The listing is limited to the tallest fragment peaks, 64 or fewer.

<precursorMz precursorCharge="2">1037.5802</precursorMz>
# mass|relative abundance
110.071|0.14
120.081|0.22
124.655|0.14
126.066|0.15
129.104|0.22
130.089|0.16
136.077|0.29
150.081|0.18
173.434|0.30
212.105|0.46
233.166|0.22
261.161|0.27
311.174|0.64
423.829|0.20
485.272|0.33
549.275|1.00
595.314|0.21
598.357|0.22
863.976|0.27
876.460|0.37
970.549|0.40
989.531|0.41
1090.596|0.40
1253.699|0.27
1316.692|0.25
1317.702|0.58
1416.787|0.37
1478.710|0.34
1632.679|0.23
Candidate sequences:
  IFSPNVVNLTLVDLPGM[+15.9949]TK (prob. 90%)
Mods: oxidation on M17
Precursor error: +13.4 ppm
Intensity explained: 66%
Cleavages seen: 8 of 18
Source protein: Dynamin-1-like protein (DNM1L, O00429)
Location: 134-152
Species: Homo sapiens
Residues the ladder does not order: I1-F2, P4-V6, N8-L9, V12-L14, P15-K19
What each peak is:
| m/z | ion |
|---|---|
| 549.28 | y5 |
| 311.17 | int(PNV) |
| 1317.70 | y12 |
| 212.11 | int(PN) |
| 989.53 | y9 |
| 1090.60 | y10 |
| 1416.79 | y13 |
| 876.46 | y8 |
| 485.27 | y5-CH4SO |
| 863.98 | y16++ |
| 261.16 | b2 |
| 120.08 | imm. F |
| 598.36 | y6-CH4SO |
| 233.17 | a2 |
| 129.10 | y1-H2O |
| 130.09 | y1-NH3 |

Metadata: Organism of origin: Homo sapiens. The sample: strain: A375; material: cell lysate; treatment: RNA pulldown bait EGFP RNA (control); extract: RNA pulldown, in-gel trypsin digest. The sample was digested using trypsin. Spectra from Orbitrap Fusion, fragmentation method HCD.